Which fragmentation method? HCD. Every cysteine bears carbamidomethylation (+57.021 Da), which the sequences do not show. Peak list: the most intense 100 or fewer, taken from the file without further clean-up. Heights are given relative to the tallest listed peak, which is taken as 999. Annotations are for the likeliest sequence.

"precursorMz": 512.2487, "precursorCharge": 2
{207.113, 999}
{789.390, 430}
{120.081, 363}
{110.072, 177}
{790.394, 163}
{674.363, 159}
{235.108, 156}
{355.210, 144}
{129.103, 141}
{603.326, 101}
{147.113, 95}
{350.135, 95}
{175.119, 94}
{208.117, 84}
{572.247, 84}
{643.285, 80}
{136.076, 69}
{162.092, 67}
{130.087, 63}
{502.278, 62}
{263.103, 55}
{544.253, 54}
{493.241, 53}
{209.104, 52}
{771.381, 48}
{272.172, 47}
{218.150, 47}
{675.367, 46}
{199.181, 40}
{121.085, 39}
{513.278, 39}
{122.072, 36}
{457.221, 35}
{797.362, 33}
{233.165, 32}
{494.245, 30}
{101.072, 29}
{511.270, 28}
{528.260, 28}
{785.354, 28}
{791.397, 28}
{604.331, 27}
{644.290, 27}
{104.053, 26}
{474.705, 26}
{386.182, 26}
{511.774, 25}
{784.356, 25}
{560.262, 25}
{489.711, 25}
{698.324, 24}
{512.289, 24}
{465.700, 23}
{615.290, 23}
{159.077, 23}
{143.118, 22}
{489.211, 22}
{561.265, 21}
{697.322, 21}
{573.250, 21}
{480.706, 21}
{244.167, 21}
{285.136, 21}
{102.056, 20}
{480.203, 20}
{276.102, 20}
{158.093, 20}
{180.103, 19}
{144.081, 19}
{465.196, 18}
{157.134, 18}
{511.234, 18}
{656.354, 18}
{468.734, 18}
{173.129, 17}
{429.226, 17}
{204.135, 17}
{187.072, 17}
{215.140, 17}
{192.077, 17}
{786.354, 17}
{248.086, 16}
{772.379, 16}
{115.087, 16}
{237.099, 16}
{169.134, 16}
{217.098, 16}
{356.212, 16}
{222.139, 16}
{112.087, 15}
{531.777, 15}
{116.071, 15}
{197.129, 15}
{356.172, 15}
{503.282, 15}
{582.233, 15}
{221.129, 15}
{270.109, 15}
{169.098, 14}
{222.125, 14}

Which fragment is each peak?
147.113 is y1 | 218.150 is y2 | 355.210 is y3 | 502.278 is y4 | 603.326 is y5 | 674.363 is y6 | 789.390 is y7 | 468.734 is y8++ | 235.108 is b2 | 350.135 is b3 | 129.103 is y1-H2O | 130.087 is y1-NH3 | 656.354 is y6-H2O | 771.381 is y7-H2O | 217.098 is b2-H2O | 207.113 is a2 | 159.077 is internal DA-CO | 187.072 is internal DA | 209.104 is internal HA | 263.103 is internal FD | 285.136 is internal FH | 356.172 is internal FHA | 386.182 is internal TFH | 457.221 is internal ATFH | 110.072 is imm H | 120.081 is imm F | 121.085 is imm F isotope | 208.117 is a2 isotope | 356.212 is y3 isotope | 503.282 is y4 isotope | 604.331 is y5 isotope | 675.367 is y6 isotope | 772.379 is y7-H2O isotope | 790.394 is y7 isotope | 791.397 is y7 2nd isotope

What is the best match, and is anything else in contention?
* SFDATFHAK (confidence 0.99)

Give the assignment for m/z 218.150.
Identity of m/z 218.150: y2 - the last 2 residues (AK), charge 1+.

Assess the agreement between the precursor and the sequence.
Theoretical m/z = 512.2483, thus error = +0.7 ppm.

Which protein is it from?
Caspase-3 (CASP3, P42574), residues 251 to 259.

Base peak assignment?
mz=207.113; ion=a2; description=the first 2 residues (SF), charge 1+, minus CO